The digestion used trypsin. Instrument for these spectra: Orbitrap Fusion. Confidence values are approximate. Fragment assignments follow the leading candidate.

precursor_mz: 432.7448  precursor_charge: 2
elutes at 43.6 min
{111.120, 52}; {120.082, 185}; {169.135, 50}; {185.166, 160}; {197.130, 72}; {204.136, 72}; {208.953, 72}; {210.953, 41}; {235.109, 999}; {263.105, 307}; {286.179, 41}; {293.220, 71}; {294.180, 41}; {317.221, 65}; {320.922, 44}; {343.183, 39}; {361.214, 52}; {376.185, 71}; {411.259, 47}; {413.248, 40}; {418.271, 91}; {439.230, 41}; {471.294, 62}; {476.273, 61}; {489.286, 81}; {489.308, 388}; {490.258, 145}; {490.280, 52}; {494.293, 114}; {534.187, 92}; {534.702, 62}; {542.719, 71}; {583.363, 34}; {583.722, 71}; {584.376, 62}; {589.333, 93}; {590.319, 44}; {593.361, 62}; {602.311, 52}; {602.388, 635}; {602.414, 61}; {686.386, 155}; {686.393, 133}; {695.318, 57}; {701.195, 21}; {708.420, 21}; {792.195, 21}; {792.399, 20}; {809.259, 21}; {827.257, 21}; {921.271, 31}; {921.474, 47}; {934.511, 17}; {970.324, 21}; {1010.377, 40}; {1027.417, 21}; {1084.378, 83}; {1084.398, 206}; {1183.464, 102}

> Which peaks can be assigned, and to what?
  120.08 immonium F
  204.14 y2+
  235.11 a2+
  263.11 b2+
  286.18 int(IAT)
  317.22 y3+
  376.19 b3+
  418.27 y4+
  471.29 y5-H2O+
  489.31 y5+
  584.38 y6-H2O+
  602.39 y6+

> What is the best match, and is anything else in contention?
DFIATLGK (high)

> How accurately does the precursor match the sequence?
Calculated m/z 432.7449 implies an error of -0.3 ppm.